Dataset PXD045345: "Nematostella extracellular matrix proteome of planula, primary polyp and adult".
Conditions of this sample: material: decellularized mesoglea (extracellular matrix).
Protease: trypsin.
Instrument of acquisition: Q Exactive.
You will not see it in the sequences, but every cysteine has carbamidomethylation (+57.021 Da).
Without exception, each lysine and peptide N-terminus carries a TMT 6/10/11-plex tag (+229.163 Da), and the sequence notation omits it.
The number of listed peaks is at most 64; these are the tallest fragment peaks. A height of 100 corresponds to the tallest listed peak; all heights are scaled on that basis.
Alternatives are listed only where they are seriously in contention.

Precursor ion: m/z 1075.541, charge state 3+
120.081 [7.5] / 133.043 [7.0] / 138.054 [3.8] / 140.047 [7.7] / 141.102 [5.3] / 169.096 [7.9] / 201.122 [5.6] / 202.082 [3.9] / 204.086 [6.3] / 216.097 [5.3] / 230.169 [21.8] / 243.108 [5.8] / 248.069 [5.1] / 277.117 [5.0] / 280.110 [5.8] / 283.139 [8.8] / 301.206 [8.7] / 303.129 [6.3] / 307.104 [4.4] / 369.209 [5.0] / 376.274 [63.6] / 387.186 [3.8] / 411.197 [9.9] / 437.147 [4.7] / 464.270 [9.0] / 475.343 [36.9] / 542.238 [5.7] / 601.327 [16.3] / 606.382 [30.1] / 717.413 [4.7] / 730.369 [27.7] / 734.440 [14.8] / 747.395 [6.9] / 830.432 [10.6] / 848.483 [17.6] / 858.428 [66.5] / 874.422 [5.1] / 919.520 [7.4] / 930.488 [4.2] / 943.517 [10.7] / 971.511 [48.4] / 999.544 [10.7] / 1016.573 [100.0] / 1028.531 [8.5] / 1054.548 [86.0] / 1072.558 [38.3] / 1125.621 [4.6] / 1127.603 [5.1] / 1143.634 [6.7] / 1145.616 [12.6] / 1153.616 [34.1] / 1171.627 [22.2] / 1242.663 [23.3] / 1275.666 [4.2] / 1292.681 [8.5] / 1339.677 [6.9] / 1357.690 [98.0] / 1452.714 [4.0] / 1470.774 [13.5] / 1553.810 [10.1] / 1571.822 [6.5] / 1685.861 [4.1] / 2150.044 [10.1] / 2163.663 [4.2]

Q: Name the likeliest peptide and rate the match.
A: AYHEQLTVADITNSCFEPANQMVK (prob. 0.99)

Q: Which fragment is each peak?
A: {"120.081": "F immonium", "133.043": "C(cam) immonium", "141.102": "internal PA-CO", "169.096": "internal PA", "201.122": "internal TV", "202.082": "internal NS", "216.097": "internal TN", "230.169": "tag ion", "243.108": "internal NQ", "248.069": "internal SC", "277.117": "internal FE", "283.139": "internal PAN", "301.206": "b1", "303.129": "internal TNS", "376.274": "y1", "387.186": "internal TVAD", "411.197": "internal PANQ", "437.147": "internal CFE", "464.270": "b2", "475.343": "y2", "542.238": "internal PANQM", "601.327": "b3", "606.382": "y3", "717.413": "y4-NH3", "730.369": "b4", "734.440": "y4", "830.432": "a5", "848.483": "y5", "858.428": "b5", "919.520": "y6", "943.517": "a6", "971.511": "b6", "999.544": "y7-NH3", "1016.573": "y7", "1054.548": "b7-H2O", "1072.558": "b7", "1127.603": "y8-H2O", "1143.634": "a8", "1145.616": "y8", "1153.616": "b8-H2O", "1171.627": "b8", "1242.663": "b9", "1275.666": "y9-NH3", "1292.681": "y9", "1339.677": "b10-H2O", "1357.690": "b10", "1452.714": "y10", "1470.774": "b11", "1553.810": "b12-H2O", "1571.822": "b12", "1685.861": "b13"}

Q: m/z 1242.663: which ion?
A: The peak at m/z 1242.663 is b9: the first 9 residues (AYHEQLTVA), charge 1+.

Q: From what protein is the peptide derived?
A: Tubulin alpha chain (NEMVEDRAFT_v1g186200, A7S698), residues 281 to 304; the same sequence is also encoded elsewhere (other genes: 1).

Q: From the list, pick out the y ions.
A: y1, y2, y3, y4, y5, y6, y7, y8, y9 and y10.